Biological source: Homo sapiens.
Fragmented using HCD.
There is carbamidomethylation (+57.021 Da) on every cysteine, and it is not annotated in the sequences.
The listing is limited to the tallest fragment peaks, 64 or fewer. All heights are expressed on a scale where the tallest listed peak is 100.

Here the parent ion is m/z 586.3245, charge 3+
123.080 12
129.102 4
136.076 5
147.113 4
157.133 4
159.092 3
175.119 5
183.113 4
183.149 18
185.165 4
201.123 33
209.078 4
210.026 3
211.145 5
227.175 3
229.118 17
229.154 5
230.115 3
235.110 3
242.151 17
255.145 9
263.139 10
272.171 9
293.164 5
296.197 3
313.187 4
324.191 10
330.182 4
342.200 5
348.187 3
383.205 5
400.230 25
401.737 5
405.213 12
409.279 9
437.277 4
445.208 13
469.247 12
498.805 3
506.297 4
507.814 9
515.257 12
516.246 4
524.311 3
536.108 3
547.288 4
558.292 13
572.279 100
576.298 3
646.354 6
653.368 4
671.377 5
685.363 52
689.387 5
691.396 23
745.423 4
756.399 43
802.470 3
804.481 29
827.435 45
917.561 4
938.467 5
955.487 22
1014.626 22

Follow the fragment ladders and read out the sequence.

Charge 3+ and m/z 586.3245 put the neutral mass of the precursor at 1755.952 Da.

y series, C-terminal end first, starting from the mass of water plus a proton (19.018):
y1 175.119: +156.101 = R
y2 272.171: +97.052 = P
y3 400.230: +128.059 = Q
y4 515.257: +115.027 = D
y5 572.279: +57.022 = G
y6 685.363: +113.084 = L/I
y7 756.399: +71.036 = A
y8 827.435: +71.036 = A
y9 955.487: +128.052 = Q
MH+ exceeds the last y ion by 801.47, corresponding to residues left unassigned

b ions, from the N-terminus, starting at a proton (1.007):
b2 229.118: +228.111 = possibly D + L/I, or E + V, or M + P
b3 342.200: +113.082 = L/I
b ion 689.387: +347.187 = residues left unassigned
b ion 802.470: +113.083 = L/I

Result: [228.111]L[347.187]LQAALGDQPR, incomplete where a mass is shown. Each L may be isoleucine.

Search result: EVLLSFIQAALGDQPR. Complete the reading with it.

228.111 = EV (calculated 228.111)
347.187 = LSF (calculated 347.185)
Peptide mass: 1755.952 Da (calculated).

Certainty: 99%
Fragment annotation: y1 = 175.119; y2 = 272.171; y3 = 400.230; y4 = 515.257; y5 = 572.279; y6 = 685.363; y7 = 756.399; y8 = 827.435; y9 = 955.487; b2 = 229.118; b3 = 342.200; b6 = 689.387; b7 = 802.470; y2-NH3 = 255.145; y3-NH3 = 383.205; y8-H2O²⁺ = 405.213; y9-NH3 = 938.467; y9-H2O²⁺ = 469.247; b3-H2O = 324.191; b4-H2O = 437.277; b5-H2O = 524.311; b6-H2O = 671.377; a2 = 201.123; internal LL = 227.175; internal IQ = 242.151; internal IQA = 313.187